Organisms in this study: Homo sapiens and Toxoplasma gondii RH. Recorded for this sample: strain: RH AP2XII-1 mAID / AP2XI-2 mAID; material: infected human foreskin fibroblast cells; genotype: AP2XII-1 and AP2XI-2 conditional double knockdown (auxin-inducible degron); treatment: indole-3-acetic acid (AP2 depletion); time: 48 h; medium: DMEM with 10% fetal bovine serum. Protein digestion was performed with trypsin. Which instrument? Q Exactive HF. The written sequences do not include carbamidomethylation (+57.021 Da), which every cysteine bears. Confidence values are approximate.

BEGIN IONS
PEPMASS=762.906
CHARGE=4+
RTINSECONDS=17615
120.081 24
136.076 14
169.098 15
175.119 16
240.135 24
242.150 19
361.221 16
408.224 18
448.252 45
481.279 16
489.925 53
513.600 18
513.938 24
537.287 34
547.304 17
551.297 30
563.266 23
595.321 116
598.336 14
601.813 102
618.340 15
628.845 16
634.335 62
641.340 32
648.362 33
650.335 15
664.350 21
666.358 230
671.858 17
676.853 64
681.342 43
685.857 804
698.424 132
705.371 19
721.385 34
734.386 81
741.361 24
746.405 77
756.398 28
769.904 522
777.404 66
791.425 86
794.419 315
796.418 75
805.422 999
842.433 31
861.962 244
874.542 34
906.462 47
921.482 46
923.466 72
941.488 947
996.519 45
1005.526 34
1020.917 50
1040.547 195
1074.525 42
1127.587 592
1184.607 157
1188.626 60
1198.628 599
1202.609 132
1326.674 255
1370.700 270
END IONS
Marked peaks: 120.081 -> F immonium; 169.098 -> PA internal; 175.119 -> y(1); 240.135 -> APA internal; 242.150 -> LQ internal; 361.221 -> y(3); 408.224 -> PAPAA internal; 448.252 -> y(4); 481.279 -> PAALQ internal; 489.925 -> b(14)^3; 513.600 -> b(15)^3; 513.938 -> b(15)^3 isotope; 537.287 -> b(16)^3; 595.321 -> y(5); 601.813 -> b(11)^2; 641.340 -> b(19)^3; 650.335 -> b(12)^2; 666.358 -> y(6); 676.853 -> b(13)-18^2; 685.857 -> b(13)^2; 705.371 -> b(6); 734.386 -> b(14)^2; 769.904 -> b(15)^2; 791.425 -> y(15)^2; 794.419 -> y(7); 796.418 -> b(16)-18^2; 805.422 -> b(16)^2; 861.962 -> b(17)^2; 923.466 -> y(8)-18; 941.488 -> y(8); 996.519 -> b(20)-17^2; 1040.547 -> y(9); 1127.587 -> y(10); 1184.607 -> b(11)-18; 1198.628 -> y(11); 1202.609 -> b(11); 1326.674 -> y(12); 1370.700 -> b(13)
Peptide: KSEGFRPDLATPAPAALQASVFQAFSSVR [99%]
Modified residues: none
Molecular formula: C137H214N38O41
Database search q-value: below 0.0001
Measured neutral mass: 3047.595 Da
Order taken from the database: K1-R6, P7-T11, S27-V28